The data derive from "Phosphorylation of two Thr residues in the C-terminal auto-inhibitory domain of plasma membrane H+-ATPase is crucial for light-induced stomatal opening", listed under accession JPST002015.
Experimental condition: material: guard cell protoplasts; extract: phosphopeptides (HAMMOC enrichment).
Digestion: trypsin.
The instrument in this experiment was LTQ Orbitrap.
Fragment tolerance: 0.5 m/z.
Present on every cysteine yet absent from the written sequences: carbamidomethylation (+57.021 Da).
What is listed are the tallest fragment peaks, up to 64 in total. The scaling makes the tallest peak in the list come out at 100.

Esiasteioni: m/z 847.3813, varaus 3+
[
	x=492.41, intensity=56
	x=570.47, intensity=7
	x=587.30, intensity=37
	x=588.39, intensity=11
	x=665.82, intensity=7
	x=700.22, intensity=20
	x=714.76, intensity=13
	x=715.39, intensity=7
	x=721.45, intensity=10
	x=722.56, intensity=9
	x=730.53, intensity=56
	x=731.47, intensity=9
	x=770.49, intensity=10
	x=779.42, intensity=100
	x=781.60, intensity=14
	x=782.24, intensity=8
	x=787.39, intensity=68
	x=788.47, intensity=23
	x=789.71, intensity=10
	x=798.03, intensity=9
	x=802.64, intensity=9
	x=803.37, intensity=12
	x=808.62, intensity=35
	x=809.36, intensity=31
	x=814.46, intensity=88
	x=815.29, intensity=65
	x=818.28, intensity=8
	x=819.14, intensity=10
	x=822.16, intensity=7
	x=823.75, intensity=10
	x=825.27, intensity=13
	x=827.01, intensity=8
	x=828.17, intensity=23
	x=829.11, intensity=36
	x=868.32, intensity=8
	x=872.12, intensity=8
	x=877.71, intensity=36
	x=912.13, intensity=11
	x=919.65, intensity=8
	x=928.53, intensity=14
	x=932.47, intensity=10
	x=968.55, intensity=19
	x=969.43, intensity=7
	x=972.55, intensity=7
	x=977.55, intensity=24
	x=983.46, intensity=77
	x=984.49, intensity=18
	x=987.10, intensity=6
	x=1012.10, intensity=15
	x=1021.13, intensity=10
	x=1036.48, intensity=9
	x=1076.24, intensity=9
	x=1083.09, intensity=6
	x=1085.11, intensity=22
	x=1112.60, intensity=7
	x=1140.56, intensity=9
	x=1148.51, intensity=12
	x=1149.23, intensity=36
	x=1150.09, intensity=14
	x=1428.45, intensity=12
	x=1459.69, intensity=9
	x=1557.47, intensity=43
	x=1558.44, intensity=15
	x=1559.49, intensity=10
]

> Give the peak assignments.
y5+ 587.30
y6+ +L 700.22
y7+ +S 787.39
y9+ +PV 983.46
y9++ 492.41
y10+ +E 1112.60
y16++ 919.65
y21+++ 809.36
b12+ 1428.45
b12++ 714.76
b13+ +E 1557.47
b13++ 779.42
b15++ +PV 877.71
b17++ +SL 977.55
b18++ +S 1021.13
b19++ +Q 1085.11
b20++ +Q 1149.23
b12-H3PO4++ 665.82
b13-H3PO4++ 730.53
b16-H3PO4++ 872.12
b17-H3PO4++ 928.53
b17-H2O++ 968.55
b21-H3PO4++ 1148.51
b14++ or b15-H3PO4++ 828.17
b15-H2O++ or y8-H2O+ 868.32
p-H3PO4+++ 814.46
y5+ isotope 588.39
y7+ isotope 788.47
y9+ isotope 984.49
b13+ isotope 1558.44

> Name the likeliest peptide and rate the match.
DFGNLRQES(ph)DGEEPVSLSQQPK
Chance of being right: 99%

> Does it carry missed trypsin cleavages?
1: after R6.